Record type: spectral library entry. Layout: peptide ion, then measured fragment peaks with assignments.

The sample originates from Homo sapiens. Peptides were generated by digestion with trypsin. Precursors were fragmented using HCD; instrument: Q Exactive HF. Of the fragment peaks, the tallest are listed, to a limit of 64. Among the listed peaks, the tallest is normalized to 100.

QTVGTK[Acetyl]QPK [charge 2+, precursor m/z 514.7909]
202.119	9 = a2
212.103	32 = b2-18
213.086	8 = b2-17
226.155	17 = y2-18
230.114	12 = b2
240.133	6
244.166	69 = y2
254.149	3 = int TK[Acetyl]-18
257.160	3
266.150	15
272.159	8 = int TK[Acetyl]
284.161	5
293.160	9
294.145	11
299.172	22 = int K[Acetyl]Q
311.171	33 = b3-18
312.156	5 = b3-17
322.191	5 = y5^2+
329.182	13 = b3
341.698	19 = y6-18^2+
346.210	8
350.701	3 = y6^2+
354.214	17 = y3-18
355.197	21 = y3-17
368.193	4 = b4-18
369.178	3 = b4-17
372.224	9 = y3
391.233	9 = y7-18^2+
400.221	8 = int TK[Acetyl]Q
410.236	4
439.229	11
441.759	4 = y8-18^2+
445.273	3
451.229	6
452.213	5
457.240	12 = int GTK[Acetyl]Q
468.255	4
469.239	4 = b5-18
486.266	7
488.264	3
496.781	12
497.277	9
505.785	61 = parent-18^2+
538.300	5
542.330	27 = y4
556.309	8
588.346	5
621.337	8
627.355	4
639.346	9 = b6-18
643.378	18 = y5
656.368	7
659.385	11
682.389	21 = y6-18
700.399	100 = y6
728.398	6
749.390	4
767.407	21 = b7-18
772.469	22
799.467	47 = y7
882.476	4 = b8
883.491	4 = y8-17
900.522	20 = y8
901.513	5
Match confidence: confident

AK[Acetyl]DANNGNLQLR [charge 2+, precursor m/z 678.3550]
242.149	48 = b2
288.202	23 = y2
302.324	27
331.810	20
357.175	51 = b3
416.265	30 = y3
700.412	44 = y6
928.500	41 = y8
999.524	39 = y9
1098.518	32
1114.546	100 = y10
1115.568	29
Match confidence: fairly confident